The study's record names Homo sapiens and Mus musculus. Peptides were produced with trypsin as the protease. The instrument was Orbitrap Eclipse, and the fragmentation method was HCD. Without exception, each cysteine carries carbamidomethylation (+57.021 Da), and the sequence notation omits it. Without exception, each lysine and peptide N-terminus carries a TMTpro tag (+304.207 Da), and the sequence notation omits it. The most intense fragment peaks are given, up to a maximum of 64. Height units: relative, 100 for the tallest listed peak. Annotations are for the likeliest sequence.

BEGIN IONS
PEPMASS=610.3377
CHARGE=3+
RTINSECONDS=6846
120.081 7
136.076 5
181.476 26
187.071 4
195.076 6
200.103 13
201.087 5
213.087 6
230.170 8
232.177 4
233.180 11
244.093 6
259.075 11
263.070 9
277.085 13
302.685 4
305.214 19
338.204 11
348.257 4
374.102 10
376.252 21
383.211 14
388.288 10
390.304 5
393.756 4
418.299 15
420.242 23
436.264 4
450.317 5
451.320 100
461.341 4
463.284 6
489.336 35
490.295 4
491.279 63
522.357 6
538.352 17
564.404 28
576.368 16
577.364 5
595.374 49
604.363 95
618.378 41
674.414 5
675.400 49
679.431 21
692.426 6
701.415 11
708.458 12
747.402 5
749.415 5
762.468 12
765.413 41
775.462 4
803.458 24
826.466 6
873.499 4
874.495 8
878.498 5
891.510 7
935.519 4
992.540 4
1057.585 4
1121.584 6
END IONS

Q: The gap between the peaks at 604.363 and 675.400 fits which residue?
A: The residue matching the gap of 71.037 is alanine (A), residue mass 71.037.

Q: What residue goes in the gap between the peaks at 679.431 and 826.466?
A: The match is methionine (M) with oxidation: gap 147.035, residue mass 147.035.

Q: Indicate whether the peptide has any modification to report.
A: Yes, it carries oxidation on M8.

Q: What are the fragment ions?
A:
  451.320 y1
  604.363 b3
  491.279 b2
  675.400 b4
  564.404 y2
  803.458 b5
  420.242 b1
  679.431 y3
  305.214 tag ion
  576.368 a3
  277.085 internal EM[+15.9949]
  200.103 internal AQ
  762.468 y4-CH4SO
  259.075 internal EM[+15.9949]-H2O
  263.070 internal M[+15.9949]D
  874.495 b6
  891.510 y5-CH4SO
  463.284 a2
  826.466 y4
  201.087 internal AE
  775.462 a5

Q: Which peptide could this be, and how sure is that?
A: DAIAQAEM[+15.9949]DLK (confidence 0.99)
Probably mixed in: AIEM[+15.9949]LGGELGSK (3+, m/z 610.35): b2 489.336, y2 538.352, y3 595.374, b3 618.378, y4 708.458, b4 765.413, b5 878.498, b6 935.519, b7 992.540, b8 1121.584